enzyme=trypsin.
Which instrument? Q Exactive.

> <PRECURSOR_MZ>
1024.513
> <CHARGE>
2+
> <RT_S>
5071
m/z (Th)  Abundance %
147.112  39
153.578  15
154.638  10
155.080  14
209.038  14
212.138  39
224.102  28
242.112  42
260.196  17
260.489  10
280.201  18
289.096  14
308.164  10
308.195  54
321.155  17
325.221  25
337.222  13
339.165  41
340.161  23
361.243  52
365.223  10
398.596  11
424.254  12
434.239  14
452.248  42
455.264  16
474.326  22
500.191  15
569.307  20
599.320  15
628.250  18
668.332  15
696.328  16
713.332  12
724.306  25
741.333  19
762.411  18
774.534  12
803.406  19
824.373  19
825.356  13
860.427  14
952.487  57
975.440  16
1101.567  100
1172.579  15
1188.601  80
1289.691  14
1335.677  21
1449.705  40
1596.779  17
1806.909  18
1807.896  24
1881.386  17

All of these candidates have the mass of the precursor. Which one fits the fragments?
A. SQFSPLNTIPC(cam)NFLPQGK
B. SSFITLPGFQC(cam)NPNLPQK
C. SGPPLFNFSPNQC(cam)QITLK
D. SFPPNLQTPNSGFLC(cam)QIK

C fits best. b and y ion matches: 1 for A, 2 for B, 18 for C and 3 for D.

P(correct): 99%
Fragment ions: 147.112: y1, 155.080: int(GP), 224.102: b3-H2O, 242.112: b3, 260.196: y2, 289.096: int(QC(cam)), 308.195: int(PPL), 321.155: b4-H2O, 339.165: b4, 340.161: int(PNQ), 361.243: y3, 424.254: a5, 434.239: b5-H2O, 452.248: b5, 455.264: int(PPLF), 474.326: y4, 500.191: int(PNQC(cam)), 569.307: int(PPLFN), 599.320: b6, 628.250: int(PNQC(cam)Q), 668.332: y11²⁺, 696.328: b7-NH3, 741.333: int(PNQC(cam)QI), 762.411: y6, 860.427: b8, 952.487: y16²⁺, 1101.567: y9, 1188.601: y10, 1335.677: y11, 1449.705: y12, 1596.779: y13, 1806.909: y15